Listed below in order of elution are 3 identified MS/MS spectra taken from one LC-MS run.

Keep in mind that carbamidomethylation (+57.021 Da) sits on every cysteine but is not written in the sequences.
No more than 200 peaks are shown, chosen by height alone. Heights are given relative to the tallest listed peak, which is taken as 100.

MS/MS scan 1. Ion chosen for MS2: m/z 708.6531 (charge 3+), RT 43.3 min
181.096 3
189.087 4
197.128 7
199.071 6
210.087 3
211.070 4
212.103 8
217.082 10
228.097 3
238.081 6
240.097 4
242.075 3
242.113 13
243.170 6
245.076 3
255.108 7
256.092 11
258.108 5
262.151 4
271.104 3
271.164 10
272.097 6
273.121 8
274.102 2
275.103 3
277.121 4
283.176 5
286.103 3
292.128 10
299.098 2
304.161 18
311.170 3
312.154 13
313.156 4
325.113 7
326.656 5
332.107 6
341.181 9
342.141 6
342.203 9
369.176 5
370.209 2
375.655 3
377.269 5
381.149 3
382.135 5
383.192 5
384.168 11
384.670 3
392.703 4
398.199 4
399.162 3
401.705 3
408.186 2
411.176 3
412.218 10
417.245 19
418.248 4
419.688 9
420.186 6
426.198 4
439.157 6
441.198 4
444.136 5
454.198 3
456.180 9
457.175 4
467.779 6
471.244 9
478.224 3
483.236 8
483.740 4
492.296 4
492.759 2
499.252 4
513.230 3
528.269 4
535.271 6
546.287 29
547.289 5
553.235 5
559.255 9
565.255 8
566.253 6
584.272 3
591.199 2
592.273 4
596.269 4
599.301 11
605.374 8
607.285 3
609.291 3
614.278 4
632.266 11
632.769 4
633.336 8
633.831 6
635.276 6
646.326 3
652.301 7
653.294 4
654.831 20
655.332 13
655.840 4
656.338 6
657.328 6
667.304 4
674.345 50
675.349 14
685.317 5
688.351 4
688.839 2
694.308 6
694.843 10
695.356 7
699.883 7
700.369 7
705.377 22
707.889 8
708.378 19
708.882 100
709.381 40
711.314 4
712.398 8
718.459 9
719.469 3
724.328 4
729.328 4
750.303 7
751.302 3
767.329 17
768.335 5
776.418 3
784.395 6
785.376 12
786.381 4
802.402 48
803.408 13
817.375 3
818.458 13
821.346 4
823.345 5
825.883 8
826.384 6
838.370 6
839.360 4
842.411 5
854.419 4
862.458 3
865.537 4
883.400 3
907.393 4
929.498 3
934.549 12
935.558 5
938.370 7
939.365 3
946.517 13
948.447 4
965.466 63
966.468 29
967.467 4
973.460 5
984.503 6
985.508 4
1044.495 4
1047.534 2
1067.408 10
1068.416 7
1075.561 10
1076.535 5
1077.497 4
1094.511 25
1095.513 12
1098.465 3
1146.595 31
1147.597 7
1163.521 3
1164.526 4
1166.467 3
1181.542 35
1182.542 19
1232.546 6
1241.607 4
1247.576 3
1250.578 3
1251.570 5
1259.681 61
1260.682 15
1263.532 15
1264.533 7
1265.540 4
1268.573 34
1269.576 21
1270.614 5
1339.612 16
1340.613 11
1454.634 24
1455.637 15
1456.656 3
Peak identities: y2 = 304.161; y3 = 417.245; y4 = 546.287; y5 = 674.345; y6 = 802.402; y6²⁺ = 401.705; y7 = 965.466; y7²⁺ = 483.236; y8 = 1094.511; y9 = 1181.542; y10 = 1268.573; y11 = 1339.612; y12 = 1454.634; y14²⁺ = 825.883; b2 = 273.121; y6-H2O = 784.395; y6-NH3 = 785.376; y6-H2O²⁺ = 392.703; y7-NH3 = 948.447; y9-H2O = 1163.521; y14-NH3²⁺ = 817.375; b2-H2O = 255.108; b2-NH3 = 256.092; b3-H2O = 342.141; b4-H2O = 399.162; b5-H2O = 456.180; b6-H2O = 553.235; b7-H2O = 652.301; b7-NH3 = 653.294; b8-H2O = 767.329; b9-H2O = 838.370; int(TS) = 189.087; int(PV) = 197.128; int(SE-H2O) = 199.071; int(GGP) = 212.103; int(SE) = 217.082; int(QE-H2O) = 240.097; int(QE) = 258.108; int(DAS) = 274.102; int(YQ) = 292.128; int(GGPV) = 311.170; int(PVD) = 312.154; int(GPVD) = 369.176; int(PVDA) = 383.192; int(YQQ) = 420.186; int(QQEL) = 499.252; int(PVD) M+1 = 313.156; y3 M+1 = 418.248; y7²⁺ M+1 = 483.740; y4 M+1 = 547.289; y5 M+1 = 675.349; b8-H2O M+1 = 768.335; y6-NH3 M+1 = 786.381; y6 M+1 = 803.408; y14²⁺ M+1 = 826.384; y7 M+1 = 966.468; y7 M+2 = 967.467; y8 M+1 = 1095.513; y9-H2O M+1 = 1164.526; y9 M+1 = 1182.542; y10 M+1 = 1269.576; y11 M+1 = 1340.613; y12 M+1 = 1455.637
Best match: (carb)-QTSGGPVDASSEYQQELER
Assignment confidence: high, 99%

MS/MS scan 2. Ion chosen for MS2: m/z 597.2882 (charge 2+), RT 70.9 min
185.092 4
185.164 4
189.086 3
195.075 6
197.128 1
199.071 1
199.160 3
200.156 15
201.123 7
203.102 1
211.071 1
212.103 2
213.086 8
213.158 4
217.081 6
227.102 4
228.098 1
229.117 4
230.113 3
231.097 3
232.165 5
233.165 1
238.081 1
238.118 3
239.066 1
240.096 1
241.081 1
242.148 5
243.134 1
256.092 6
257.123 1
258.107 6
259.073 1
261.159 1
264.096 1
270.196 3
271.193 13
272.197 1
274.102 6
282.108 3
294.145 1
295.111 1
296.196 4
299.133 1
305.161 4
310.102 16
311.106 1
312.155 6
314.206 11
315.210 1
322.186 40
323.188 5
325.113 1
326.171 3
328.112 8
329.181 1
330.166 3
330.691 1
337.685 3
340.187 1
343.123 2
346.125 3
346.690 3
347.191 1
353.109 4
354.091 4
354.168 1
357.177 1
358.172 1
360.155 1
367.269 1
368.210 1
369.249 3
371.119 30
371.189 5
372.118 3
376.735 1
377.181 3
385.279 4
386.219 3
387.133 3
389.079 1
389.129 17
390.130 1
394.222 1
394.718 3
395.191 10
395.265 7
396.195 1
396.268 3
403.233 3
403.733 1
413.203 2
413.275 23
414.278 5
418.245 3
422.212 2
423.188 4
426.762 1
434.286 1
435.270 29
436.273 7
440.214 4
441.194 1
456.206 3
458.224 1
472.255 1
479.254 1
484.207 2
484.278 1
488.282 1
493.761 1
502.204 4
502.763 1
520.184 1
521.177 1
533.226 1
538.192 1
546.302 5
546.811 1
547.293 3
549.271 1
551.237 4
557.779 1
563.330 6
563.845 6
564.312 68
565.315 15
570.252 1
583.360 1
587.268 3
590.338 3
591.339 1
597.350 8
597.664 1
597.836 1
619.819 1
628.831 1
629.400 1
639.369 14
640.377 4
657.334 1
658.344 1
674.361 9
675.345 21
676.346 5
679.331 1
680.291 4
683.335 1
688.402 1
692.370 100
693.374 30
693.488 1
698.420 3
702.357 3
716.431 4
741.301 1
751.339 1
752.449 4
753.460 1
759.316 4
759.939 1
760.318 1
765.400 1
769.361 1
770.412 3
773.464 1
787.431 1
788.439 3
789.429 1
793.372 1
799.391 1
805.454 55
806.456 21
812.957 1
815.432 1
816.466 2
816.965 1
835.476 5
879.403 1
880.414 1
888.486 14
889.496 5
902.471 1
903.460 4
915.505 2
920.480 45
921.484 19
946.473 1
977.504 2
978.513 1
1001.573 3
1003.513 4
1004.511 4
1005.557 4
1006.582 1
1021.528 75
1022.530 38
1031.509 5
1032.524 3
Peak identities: y2 = 322.186; y3 = 435.270; y4 = 564.312; y5 = 692.370; y5²⁺ = 346.690; y6 = 805.454; y6²⁺ = 403.233; y7 = 920.480; y8 = 1021.528; b2 = 274.102; b3 = 389.129; b6 = 759.316; y2-NH3 = 305.161; y3-NH3 = 418.245; y4-H2O = 546.302; y5-H2O = 674.361; y5-NH3 = 675.345; y5-H2O²⁺ = 337.685; y6-H2O²⁺ = 394.222; y6-NH3²⁺ = 394.718; y7-H2O = 902.471; y7-NH3 = 903.460; y8-H2O = 1003.513; b2-H2O = 256.092; b3-H2O = 371.119; b4-H2O = 484.207; b6-H2O = 741.301; int(TD-CO) = 189.086; int(TD-H2O) = 199.071; int(DL-CO) = 201.123; int(TD) = 217.081; int(DL) = 229.117; int(QE-CO) = 230.113; int(LF-CO) = 233.165; int(QE-H2O) = 240.096; int(LQ) = 242.148; int(EL) = 243.134; int(QE) = 258.107; int(LF) = 261.159; int(TDL-H2O) = 312.155; int(TDL) = 330.166; int(DLQ) = 357.177; int(LQE) = 371.189; int(TDLQ) = 458.224; int(LQEL) = 484.278; y2 M+1 = 323.188; y5²⁺ M+1 = 347.191; b3-H2O M+1 = 372.118; b3 M+1 = 390.130; y6²⁺ M+1 = 403.733; y3 M+1 = 436.273; y4 M+1 = 565.315; y5-NH3 M+1 = 676.346; y5 M+1 = 693.374; b6 M+1 = 760.318; y6 M+1 = 806.456; y7 M+1 = 921.484; y8-H2O M+1 = 1004.511; y8 M+1 = 1022.530
Best match: (carb)-ETDLQELFR
Assignment confidence: fairly high, 90%

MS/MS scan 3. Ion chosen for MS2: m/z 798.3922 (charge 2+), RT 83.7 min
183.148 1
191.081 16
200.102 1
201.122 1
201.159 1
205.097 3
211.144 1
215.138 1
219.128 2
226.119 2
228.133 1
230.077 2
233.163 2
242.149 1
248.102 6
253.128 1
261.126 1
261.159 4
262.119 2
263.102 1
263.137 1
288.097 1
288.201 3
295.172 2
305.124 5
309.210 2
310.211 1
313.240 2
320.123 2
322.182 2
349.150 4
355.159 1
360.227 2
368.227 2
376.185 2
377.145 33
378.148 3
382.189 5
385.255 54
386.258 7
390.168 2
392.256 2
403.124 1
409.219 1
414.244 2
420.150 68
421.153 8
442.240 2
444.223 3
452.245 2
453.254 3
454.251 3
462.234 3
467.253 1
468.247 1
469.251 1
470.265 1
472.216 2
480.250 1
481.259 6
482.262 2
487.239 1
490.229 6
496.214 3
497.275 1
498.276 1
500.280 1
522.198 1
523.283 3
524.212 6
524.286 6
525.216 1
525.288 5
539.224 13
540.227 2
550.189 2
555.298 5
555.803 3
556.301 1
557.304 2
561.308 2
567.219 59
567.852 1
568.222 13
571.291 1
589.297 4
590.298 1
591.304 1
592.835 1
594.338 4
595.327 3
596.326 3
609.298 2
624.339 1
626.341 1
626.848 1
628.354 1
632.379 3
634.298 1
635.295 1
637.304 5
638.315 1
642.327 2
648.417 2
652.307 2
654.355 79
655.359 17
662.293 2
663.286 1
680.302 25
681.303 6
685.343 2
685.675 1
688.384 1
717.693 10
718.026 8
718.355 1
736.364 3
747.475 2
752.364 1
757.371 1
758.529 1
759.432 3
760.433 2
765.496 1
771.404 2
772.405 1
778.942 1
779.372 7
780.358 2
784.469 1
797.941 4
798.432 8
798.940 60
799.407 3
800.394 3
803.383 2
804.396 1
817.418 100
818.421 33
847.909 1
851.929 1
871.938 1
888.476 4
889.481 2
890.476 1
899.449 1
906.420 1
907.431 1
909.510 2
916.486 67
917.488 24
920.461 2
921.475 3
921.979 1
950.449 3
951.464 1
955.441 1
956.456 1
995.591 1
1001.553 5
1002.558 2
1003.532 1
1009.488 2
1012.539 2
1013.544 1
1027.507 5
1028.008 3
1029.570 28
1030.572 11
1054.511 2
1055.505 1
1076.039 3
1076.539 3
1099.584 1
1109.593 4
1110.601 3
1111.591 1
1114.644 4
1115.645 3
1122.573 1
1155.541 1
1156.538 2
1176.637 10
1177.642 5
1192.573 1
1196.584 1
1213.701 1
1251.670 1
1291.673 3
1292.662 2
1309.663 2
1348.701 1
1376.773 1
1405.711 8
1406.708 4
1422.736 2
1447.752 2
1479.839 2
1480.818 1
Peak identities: y2 = 288.201; y3 = 385.255; y4 = 500.280; y5 = 557.304; y6 = 654.355; y7 = 817.418; y8 = 916.486; y9 = 1029.570; y10 = 1176.637; y11 = 1291.673; y13 = 1405.711; b1 = 191.081; b2 = 248.102; b3 = 305.124; b4 = 420.150; b5 = 567.219; b6 = 680.302; b7 = 779.372; y3-NH3 = 368.227; y7-NH3 = 800.394; y9-NH3 = 1012.539; b6-H2O = 662.293; a5 = 539.224; a6 = 652.307; int(PL-CO) = 183.148; int(PL) = 211.144; int(GGD) = 230.077; int(FL-CO) = 233.163; int(FL) = 261.159; int(DF) = 263.102; int(VY) = 263.137; int(GDF) = 320.123; int(FLV) = 360.227; int(DFL) = 376.185; int(GGDF) = 377.145; int(GGDF) M+1 = 378.148; y3 M+1 = 386.258; b4 M+1 = 421.153; a5 M+1 = 540.227; b5 M+1 = 568.222; y6 M+1 = 655.359; b6 M+1 = 681.303; y7 M+1 = 818.421; y8 M+1 = 917.488; y9-NH3 M+1 = 1013.544; y9 M+1 = 1030.572; y10 M+1 = 1177.642; y13 M+1 = 1406.708
Best match: (carb)-FGGDFLVYPGDPLR
Assignment confidence: high, 99%

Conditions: Sample: Homo sapiens. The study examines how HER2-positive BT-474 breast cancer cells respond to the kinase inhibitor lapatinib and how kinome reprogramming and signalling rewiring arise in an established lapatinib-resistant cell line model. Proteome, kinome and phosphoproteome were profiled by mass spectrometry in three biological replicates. Sample details: strain: BT-474; material: cultured breast cancer cells; extract: full proteome, hydrophilic strong anion exchange fractionation; fraction: 17. The peptides come from proteins digested with trypsin. Method used for fragmentation: HCD.